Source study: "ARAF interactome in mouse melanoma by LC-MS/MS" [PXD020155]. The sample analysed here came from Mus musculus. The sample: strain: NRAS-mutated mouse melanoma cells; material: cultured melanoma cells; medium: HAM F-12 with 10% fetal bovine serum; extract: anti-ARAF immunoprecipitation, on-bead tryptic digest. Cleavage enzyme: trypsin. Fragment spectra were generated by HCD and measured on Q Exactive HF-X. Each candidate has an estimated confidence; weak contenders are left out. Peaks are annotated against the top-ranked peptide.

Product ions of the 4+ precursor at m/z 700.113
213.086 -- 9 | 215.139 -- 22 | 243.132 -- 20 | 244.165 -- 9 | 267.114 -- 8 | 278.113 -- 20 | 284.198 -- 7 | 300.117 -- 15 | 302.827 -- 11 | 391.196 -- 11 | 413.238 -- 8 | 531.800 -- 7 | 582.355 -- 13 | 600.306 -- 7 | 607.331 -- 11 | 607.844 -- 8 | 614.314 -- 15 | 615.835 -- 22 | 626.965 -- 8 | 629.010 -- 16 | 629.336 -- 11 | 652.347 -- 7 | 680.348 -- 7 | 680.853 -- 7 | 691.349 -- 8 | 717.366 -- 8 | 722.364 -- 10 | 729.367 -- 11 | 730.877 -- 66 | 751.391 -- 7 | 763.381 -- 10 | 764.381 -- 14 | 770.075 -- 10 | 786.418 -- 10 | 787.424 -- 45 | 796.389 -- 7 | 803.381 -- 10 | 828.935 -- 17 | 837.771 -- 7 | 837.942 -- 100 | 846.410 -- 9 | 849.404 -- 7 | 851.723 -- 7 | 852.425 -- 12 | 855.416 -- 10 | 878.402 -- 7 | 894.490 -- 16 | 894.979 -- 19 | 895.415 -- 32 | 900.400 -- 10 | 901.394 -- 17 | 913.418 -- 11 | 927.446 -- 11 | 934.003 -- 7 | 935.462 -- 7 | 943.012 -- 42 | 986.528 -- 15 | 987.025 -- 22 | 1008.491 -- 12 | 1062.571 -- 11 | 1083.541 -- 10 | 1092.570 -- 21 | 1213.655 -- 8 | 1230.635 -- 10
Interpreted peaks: {"int. PD": 213.086, "int. IT": 215.139, "int. LE": 243.132, "b(3)": 284.198, "int. PDS": 300.117, "b(4)": 413.238, "y(6)": 600.306, "y(11)-17^2+": 607.331, "b(6)": 614.314, "y(11)^2+": 615.835, "y(17)^3+": 629.010, "y(12)^2+": 680.348, "y(12)^2+ M+1": 680.853, "y(13)-17^2+": 722.364, "y(13)^2+": 730.877, "y(14)^2+": 787.424, "y(15)-18^2+": 828.935, "y(15)^2+": 837.942, "y(16)^2+": 894.490, "b(9)-18": 895.415, "b(9)": 913.418, "y(17)-18^2+": 934.003, "y(17)^2+": 943.012, "y(18)^2+": 986.528, "y(18)^2+ M+1": 987.025, "y(20)^2+": 1092.570}
Leading candidate: AVLESNPDSPITITEPYRTLSGHTAK - 90%
Monoisotopic mass: 2796.4294 Da; Intensity explained: 60%; Cleavages seen: 12 of 25; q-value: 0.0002; Protein: Gem-associated protein 5 (Gemin5, B7ZN04); Protein positions: 616-641; Measured neutral mass: 2796.423 Da; Stretches of unproven order: A1-L3, S5-N6, P7-D8, P16-L20, S21-K26